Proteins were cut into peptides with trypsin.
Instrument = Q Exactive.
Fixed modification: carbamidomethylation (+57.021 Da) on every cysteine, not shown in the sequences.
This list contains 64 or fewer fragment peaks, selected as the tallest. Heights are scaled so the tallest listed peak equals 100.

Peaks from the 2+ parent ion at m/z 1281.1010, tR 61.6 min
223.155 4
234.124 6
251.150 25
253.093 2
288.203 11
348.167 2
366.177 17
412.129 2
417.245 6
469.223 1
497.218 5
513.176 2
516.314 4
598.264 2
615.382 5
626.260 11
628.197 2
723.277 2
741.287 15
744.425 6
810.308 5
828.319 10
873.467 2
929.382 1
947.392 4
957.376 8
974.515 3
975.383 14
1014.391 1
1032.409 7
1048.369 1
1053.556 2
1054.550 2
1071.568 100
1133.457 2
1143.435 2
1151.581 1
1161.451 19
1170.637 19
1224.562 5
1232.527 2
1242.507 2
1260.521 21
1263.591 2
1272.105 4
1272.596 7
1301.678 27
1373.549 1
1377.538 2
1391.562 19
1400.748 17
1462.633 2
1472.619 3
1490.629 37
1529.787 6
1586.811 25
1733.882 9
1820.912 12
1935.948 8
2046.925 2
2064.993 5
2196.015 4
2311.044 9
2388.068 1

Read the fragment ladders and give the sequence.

The neutral mass is 2560.187 Da for the 2+ precursor at m/z 1281.1010.

From a start of water plus a proton (19.018), the y ions read from the C-terminal end:
y2 288.203: +269.185 = tentatively L/I + R, order unknown
y3 417.245: +129.042 = E
y4 516.314: +99.069 = V
y5 615.382: +99.068 = V
y6 744.425: +129.043 = E
y7 873.467: +129.042 = E
y8 974.515: +101.048 = T
y9 1071.568: +97.053 = P
y10 1170.637: +99.069 = V
y11 1301.678: +131.041 = M
y12 1400.748: +99.070 = V
y13 1529.787: +129.039 = E
y14 1586.811: +57.024 = G
y15 1733.882: +147.071 = F
y16 1820.912: +87.030 = S
y17 1935.948: +115.036 = D
y18 2064.993: +129.045 = E
y19 2196.015: +131.022 = M
y20 2311.044: +115.029 = D
Remainder from the last y ion to MH+: 250.15 = tentatively H + L/I, order unknown

Take a proton (1.007) as the start and read the b series from the N-terminus:
b2 251.150: +250.143 = tentatively H + L/I, order unknown
b3 366.177: +115.027 = D
b4 497.218: +131.041 = M
b5 626.260: +129.042 = E
b6 741.287: +115.027 = D
b7 828.319: +87.032 = S
b8 975.383: +147.064 = F
b9 1032.409: +57.026 = G
b10 1161.451: +129.042 = E
b11 1260.521: +99.070 = V
b12 1391.562: +131.041 = M
b13 1490.629: +99.067 = V

Putting the steps together: [250.143]DMEDSFGEVMVPTEEVVE[269.185]. This is not a full sequence.

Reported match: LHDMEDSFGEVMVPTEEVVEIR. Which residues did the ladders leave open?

The gap of 250.143 is LH, calculated 250.143.
The gap of 269.185 is IR, calculated 269.185.
Calculated mass 2560.183 Da; observed 2560.187 Da.

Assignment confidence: secure
Ion assignments: a2 at 223.155, b2 at 251.150, int HD at 253.093, y2 at 288.203, b3-H2O at 348.167, b3 at 366.177, y3 at 417.245, a4 at 469.223, b4 at 497.218, int HDME at 513.176, y4 at 516.314, a5 at 598.264, y5 at 615.382, b5 at 626.260, b6-H2O at 723.277, b6 at 741.287, y6 at 744.425, b7-H2O at 810.308, b7 at 828.319, y7 at 873.467, a8 at 947.392, b8-H2O at 957.376, y8 at 974.515, b8 at 975.383, b9-H2O at 1014.391, b9 at 1032.409, y9-H2O at 1053.556, y9-NH3 at 1054.550, y9 at 1071.568, a10 at 1133.457, b10-H2O at 1143.435, b10 at 1161.451, y10 at 1170.637, y21(2+) at 1224.562, a11 at 1232.527, b11-H2O at 1242.507, b11 at 1260.521, prec-NH3(2+) at 1272.596, y11 at 1301.678, b12-H2O at 1373.549, b12 at 1391.562, y12 at 1400.748, a13 at 1462.633, b13-H2O at 1472.619, b13 at 1490.629, y13 at 1529.787, y14 at 1586.811, y15 at 1733.882, y16 at 1820.912, y17 at 1935.948, y18 at 2064.993, y19 at 2196.015, y20 at 2311.044